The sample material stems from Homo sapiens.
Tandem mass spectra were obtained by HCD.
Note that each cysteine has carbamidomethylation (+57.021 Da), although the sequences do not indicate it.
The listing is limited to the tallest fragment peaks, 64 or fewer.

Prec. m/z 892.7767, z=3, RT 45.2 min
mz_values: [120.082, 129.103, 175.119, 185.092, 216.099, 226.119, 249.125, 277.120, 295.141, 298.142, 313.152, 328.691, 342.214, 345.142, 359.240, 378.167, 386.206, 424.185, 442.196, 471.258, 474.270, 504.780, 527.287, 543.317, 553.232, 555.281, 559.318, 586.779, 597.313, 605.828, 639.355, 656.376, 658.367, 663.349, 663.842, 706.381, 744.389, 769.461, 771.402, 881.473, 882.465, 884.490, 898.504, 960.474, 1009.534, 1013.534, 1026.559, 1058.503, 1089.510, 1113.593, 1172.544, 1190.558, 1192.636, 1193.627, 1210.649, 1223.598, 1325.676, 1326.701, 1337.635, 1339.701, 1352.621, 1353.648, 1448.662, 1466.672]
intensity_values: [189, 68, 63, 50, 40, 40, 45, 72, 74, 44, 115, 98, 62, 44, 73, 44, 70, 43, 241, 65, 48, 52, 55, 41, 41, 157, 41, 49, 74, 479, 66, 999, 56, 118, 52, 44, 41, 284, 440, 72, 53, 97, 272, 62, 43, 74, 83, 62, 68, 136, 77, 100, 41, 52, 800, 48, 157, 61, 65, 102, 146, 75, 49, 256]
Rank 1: NKVESVSSEETFEPSQELPAEALR (almost certain, 99%)
Modified residues: none
Elemental formula: C114H182N30O44
Share of listed intensity explained: 76%
Precursor neutral mass: 2675.308 Da
Order taken from the database: N1-V3, S5-S7, S8-E9, A20-E21, A22-L23
Peak assignments:
120.08 → imm(F)
175.12 → y1
185.09 → int(PS)
216.10 → int(SQ)
226.12 → b2-17
249.13 → int(TF)
277.12 → int(FE)
295.14 → int(PSQ-18)
298.14 → int(PAE)
313.15 → int(PSQ)
328.69 → y6^2+
342.21 → b3
345.14 → int(SQE)
359.24 → y3
378.17 → int(ETF)
442.20 → int(EPSQ)
471.26 → b4
504.78 → y9-18^2+
555.28 → int(PSQEL)
559.32 → y5
586.78 → b11-18^2+
597.31 → y11-17^2+
605.83 → y11^2+
639.36 → b6-18
656.38 → y6
744.39 → b7
769.46 → y7
881.47 → y8-17
898.50 → y8
960.47 → b9
1009.53 → y9-17
1026.56 → y9
1089.51 → b10
1113.59 → y10
1172.54 → b11-18
1190.56 → b11
1192.64 → y11-18
1193.63 → y11-17
1210.65 → y11
1337.64 → b12
1339.70 → y12
1448.66 → b13-18
1466.67 → b13